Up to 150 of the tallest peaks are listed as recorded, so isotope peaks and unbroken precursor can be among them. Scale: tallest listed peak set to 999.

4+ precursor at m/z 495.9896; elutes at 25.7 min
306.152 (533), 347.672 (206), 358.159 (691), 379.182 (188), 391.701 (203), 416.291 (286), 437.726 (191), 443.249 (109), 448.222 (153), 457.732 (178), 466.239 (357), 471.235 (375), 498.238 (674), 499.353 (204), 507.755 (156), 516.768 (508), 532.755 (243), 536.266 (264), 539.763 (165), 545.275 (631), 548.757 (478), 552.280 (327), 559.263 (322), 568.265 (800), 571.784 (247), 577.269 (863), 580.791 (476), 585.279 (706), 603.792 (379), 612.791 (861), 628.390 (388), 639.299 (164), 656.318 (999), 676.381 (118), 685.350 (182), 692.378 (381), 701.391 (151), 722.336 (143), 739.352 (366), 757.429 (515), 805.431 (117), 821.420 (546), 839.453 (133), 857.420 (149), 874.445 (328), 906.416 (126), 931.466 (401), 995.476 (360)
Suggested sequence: GHYLNATAGTC(+71.04)EEM(+15.99)IKR
Estimated probability: 45%
Also possible: GHYLNATAGTC(+71.04)EEM(+15.99)LKR (confidence 45%)
Mass alone cannot separate the I and L versions.
Observed mass: 1979.929 Da
Ions assigned, assuming the first:
m/z 656.318: b6
m/z 577.269: y9^2
m/z 612.791: y10^2
m/z 568.265: y9-H2O^2
m/z 585.279: b5
m/z 358.159: b3
m/z 498.238: y7^2
m/z 545.275: y9-CH4SO^2
m/z 821.420: y6
m/z 548.757: y8^2
m/z 580.791: y10-CH4SO^2
m/z 931.466: y7-CH4SO
m/z 692.378: y5
m/z 603.792: y10-H2O^2
m/z 471.235: b4
m/z 739.352: b7-H2O
m/z 995.476: y7
m/z 466.239: y7-CH4SO^2
m/z 416.291: y3
m/z 379.182: b7^2
m/z 539.763: y8-H2O^2
m/z 639.299: b6-NH3

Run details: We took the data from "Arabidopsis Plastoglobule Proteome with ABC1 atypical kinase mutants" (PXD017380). Source organism: Arabidopsis thaliana. Conditions of this sample: strain: Col-0; time: 2.5 weeks growth; medium: soil, 16 hour photoperiod. The enzyme used for digestion was trypsin. Source instrument: Q Exactive.